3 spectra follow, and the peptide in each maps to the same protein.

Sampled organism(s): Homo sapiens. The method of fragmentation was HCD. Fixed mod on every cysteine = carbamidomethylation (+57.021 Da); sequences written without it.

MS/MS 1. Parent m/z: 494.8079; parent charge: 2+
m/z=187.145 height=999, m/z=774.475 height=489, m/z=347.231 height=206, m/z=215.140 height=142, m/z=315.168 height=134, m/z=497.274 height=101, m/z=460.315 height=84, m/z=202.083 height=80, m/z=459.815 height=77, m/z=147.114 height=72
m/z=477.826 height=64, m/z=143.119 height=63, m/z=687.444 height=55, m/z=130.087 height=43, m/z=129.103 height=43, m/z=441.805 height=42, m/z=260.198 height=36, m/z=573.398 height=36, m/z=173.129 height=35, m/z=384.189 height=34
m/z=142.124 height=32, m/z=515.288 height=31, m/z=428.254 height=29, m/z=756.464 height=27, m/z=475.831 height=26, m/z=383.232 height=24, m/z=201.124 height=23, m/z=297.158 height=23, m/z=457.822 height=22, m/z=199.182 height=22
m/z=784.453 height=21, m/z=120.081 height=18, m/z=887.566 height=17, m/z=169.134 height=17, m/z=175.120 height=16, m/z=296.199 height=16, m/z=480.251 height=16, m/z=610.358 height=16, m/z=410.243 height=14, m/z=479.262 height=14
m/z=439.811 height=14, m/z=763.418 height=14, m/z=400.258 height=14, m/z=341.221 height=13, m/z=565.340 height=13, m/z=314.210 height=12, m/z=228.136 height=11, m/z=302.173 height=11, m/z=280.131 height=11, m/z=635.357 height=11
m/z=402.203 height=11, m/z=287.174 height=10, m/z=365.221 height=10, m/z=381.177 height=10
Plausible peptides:
1) TLSNLISLK (99%)
What each peak is: 129.103 = y(1)-H2O; 130.087 = y(1)-NH3; 147.114 = y(1); 173.129 = int. LS-CO; 187.145 = a(2); 201.124 = int. LS; 202.083 = int. SN; 215.140 = b(2); 228.136 = int. NL; 260.198 = y(2); 296.199 = int. LIS-H2O; 297.158 = int. LSN-H2O; 302.173 = b(3); 314.210 = int. LIS; 315.168 = int. LSN; 341.221 = int. NLI; 347.231 = y(3); 428.254 = int. LSNL; 460.315 = y(4); 573.398 = y(5); 687.444 = y(6); 756.464 = y(7)-H2O; 774.475 = y(7); 887.566 = y(8)

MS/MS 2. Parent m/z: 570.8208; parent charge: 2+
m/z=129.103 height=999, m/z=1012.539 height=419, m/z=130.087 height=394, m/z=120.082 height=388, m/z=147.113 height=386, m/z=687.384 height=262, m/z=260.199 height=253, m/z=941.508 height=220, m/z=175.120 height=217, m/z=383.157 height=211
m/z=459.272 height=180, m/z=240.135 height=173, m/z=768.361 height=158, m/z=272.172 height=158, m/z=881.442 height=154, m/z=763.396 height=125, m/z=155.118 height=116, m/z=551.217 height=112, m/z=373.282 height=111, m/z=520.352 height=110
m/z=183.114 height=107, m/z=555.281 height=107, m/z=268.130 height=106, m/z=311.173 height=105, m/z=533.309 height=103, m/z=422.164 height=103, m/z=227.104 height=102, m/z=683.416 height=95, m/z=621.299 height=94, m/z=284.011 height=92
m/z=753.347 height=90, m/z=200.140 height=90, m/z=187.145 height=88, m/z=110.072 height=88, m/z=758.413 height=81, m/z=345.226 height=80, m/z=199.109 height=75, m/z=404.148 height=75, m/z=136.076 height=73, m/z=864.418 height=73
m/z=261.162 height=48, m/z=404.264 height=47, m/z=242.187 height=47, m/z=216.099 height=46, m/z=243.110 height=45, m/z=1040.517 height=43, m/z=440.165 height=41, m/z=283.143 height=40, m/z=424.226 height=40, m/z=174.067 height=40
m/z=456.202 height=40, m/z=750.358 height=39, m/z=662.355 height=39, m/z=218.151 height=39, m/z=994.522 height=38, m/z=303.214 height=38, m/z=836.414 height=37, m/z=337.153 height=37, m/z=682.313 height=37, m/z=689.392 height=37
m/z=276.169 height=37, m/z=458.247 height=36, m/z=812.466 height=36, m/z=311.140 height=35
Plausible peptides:
1) KAEEYFLLK (99%)
What each peak is: 120.082 = imm(F); 129.103 = y(1)-H2O; 130.087 = y(1)-NH3; 136.076 = imm(Y); 147.113 = y(1); 183.114 = b(2)-NH3; 200.140 = b(2); 242.187 = y(2)-H2O; 260.199 = y(2); 261.162 = int. FL; 283.143 = int. YF-CO; 311.140 = int. YF; 311.173 = b(3)-H2O; 373.282 = y(3); 424.226 = int. YFL; 520.352 = y(4); 683.416 = y(5); 750.358 = b(6)-H2O; 768.361 = b(6); 812.466 = y(6); 864.418 = b(7)-NH3; 881.442 = b(7); 941.508 = y(7); 994.522 = b(8); 1012.539 = y(8)

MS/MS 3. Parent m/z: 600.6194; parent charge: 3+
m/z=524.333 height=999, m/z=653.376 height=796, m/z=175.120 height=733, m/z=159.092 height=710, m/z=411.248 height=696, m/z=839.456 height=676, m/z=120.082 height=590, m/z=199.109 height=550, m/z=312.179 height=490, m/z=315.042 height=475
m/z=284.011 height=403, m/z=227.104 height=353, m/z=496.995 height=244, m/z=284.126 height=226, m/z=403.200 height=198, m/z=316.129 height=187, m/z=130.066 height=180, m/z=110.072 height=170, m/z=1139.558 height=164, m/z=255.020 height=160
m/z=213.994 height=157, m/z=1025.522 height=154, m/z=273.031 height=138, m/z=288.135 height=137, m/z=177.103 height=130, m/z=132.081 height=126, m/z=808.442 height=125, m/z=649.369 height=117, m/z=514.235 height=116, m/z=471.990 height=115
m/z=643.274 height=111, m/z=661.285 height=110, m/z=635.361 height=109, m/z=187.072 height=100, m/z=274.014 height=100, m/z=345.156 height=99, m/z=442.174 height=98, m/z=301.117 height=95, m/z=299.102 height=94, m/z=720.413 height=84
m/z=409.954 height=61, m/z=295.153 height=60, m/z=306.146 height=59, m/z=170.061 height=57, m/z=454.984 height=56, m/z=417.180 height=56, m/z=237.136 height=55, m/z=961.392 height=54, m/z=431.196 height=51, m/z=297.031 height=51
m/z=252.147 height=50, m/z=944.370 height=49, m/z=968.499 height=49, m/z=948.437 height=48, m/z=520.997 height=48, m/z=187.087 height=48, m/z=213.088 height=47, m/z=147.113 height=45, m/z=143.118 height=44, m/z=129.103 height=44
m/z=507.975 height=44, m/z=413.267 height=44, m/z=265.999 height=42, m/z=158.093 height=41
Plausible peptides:
1) PEGFTENGEWEIVHR (99%)
What each peak is: 110.072 = imm(H); 120.082 = imm(F); 158.093 = y(1)-NH3; 159.092 = imm(W); 175.120 = y(1); 187.072 = int. EG; 199.109 = a(2); 227.104 = b(2); 237.136 = int. VH; 284.126 = b(3); 288.135 = int. EW-CO; 295.153 = y(2)-NH3; 301.117 = int. ENG; 306.146 = int. GFT; 312.179 = y(2); 316.129 = int. EW; 403.200 = a(4); 411.248 = y(3); 431.196 = b(4); 514.235 = b(5)-H2O; 524.333 = y(4); 635.361 = y(5)-H2O; 643.274 = b(6)-H2O; 653.376 = y(5); 661.285 = b(6); 839.456 = y(6); 944.370 = b(9)-NH3; 961.392 = b(9); 968.499 = y(7); 1025.522 = y(8); 1139.558 = y(9)

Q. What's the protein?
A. Acetylcholine receptor subunit delta (CHRND, Q07001).

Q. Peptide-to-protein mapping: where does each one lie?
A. TLSNLISLK (59-67), PEGFTENGEWEIVHR (202-216), KAEEYFLLK (386-394).

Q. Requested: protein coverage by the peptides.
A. 33 of 517 residues (6%).